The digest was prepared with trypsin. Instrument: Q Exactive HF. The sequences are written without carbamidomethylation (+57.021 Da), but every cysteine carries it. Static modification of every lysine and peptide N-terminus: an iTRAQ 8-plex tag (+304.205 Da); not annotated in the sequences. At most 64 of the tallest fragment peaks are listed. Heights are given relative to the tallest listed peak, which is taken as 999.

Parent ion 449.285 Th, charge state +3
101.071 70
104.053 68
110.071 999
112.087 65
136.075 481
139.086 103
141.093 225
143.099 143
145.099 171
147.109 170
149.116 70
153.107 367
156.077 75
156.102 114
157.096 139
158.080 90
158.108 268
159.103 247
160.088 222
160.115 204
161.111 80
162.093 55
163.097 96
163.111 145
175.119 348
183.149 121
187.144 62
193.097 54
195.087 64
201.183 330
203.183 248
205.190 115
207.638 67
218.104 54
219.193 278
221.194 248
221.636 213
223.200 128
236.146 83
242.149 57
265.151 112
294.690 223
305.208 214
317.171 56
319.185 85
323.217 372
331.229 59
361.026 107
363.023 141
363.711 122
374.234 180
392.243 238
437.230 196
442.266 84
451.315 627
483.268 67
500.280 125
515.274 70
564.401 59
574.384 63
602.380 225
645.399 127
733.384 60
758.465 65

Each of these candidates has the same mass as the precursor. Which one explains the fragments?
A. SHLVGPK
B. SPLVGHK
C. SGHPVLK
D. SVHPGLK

B, that is, SPLVGHK.

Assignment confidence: strong
Fragment ions:
* 110.071 = imm. H
* 294.690 = y2++
* 392.243 = b1
* 451.315 = y1
* 574.384 = a3
* 602.380 = b3
* 645.399 = y3
* 758.465 = b5